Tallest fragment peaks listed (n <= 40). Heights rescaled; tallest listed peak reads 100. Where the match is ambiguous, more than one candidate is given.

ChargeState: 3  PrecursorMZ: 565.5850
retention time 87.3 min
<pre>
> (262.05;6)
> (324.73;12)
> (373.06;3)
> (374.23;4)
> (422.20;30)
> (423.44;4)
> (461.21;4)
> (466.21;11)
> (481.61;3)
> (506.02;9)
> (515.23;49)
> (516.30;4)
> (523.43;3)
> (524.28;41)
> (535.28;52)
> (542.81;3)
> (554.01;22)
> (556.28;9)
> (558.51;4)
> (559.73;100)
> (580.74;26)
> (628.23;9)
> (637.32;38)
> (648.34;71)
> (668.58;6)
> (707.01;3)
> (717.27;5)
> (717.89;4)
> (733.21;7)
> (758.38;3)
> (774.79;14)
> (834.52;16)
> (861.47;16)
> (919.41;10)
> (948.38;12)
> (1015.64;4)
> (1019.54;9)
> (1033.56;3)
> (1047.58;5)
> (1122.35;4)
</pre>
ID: KWMDDGQSVLLC(+57.02)DK
Reliability: 0.99
Next best: none
Molecular formula: C72H115N19O24S2
Monoisotopic mass: 1693.7804 Da
Matched intensity: 82%
Residues whose order the peaks leave open: K1-D5, D13-K14
Identified fragments:
ion	m/z
y2	262.05
y5^2	324.73
y6^2	374.23
y3	422.20
b9-18^2	515.23
b9^2	524.28
y4	535.28
precursor-18^3	559.73
b10^2	580.74
b11-18^2	628.23
b11^2	637.32
y5	648.34
b12^2	717.27
b6	733.21
b13^2 or y13-18^2	774.79
y7	834.52
b7	861.47
b8	948.38
y9	1019.54
b9	1047.58

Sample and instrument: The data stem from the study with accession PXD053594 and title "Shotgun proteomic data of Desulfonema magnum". Sample source (organism): Desulfonema magnum str. Montpellier. Cell pellets lysed in urea/thiourea buffer, reduced, alkylated, in-solution trypsin digest (1 µg); nanoLC trap-column with 25 cm C18 column, 240 min gradient; captive spray ESI, amaZon speed ETD ion trap, positive mode, top-20 MS/MS. Experimental condition: material: cells; medium: propionate; extract: whole-cell lysate, in-solution tryptic digest (shotgun). Protease: trypsin. The measurements were made on Bruker Daltonics amaZon series. MS2 resolution: low (0.5 m/z tolerance).